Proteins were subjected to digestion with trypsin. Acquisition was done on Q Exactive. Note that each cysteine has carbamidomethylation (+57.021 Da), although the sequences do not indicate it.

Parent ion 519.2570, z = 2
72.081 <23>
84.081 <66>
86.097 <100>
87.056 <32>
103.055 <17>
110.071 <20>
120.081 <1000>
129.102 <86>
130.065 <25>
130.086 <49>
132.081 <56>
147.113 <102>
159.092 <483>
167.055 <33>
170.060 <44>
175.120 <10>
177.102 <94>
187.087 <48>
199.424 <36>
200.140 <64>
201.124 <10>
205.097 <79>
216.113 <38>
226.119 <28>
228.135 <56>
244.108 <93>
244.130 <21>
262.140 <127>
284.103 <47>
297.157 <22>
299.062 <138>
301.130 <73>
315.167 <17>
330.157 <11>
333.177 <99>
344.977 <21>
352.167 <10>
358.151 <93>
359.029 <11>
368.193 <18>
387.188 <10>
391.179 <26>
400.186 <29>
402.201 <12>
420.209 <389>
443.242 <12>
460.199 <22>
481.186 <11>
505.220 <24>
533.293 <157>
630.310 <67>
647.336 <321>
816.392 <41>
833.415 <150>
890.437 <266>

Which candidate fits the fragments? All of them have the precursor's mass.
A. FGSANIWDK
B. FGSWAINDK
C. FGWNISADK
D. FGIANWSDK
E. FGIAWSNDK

C, i.e. FGWNISADK. Matched b and y ions per candidate: 5 for A, 5 for B, 11 for C, 5 for D and 5 for E.

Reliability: 99%
What each peak is: Imm-F = 120.081 | Imm-W = 159.092 | y4 = 420.209 | y6 = 647.336 | y8 = 890.437 | y5 = 533.293 | y7 = 833.415 | y2 = 262.140 | y1 = 147.113 | Imm-L/I = 86.097 | y3 = 333.177 | a2 = 177.102 | int. GW = 244.108 | int. GWN = 358.151 | y1-H2O = 129.102 | b2 = 205.097 | int. WN = 301.130 | y6-NH3 = 630.310 | Imm-K-NH3 = 84.081 | int. NI-CO = 200.140 | int. NI = 228.135 | y1-NH3 = 130.086 | b2-H2O = 187.087 | y7-NH3 = 816.392 | int. GW-CO = 216.113 | Imm-N = 87.056 | b3 = 391.179 | b4 = 505.220 | y2-H2O = 244.130 | y3-H2O = 315.167 | y4-H2O = 402.201 | int. ISAD = 387.188 | int. IS = 201.124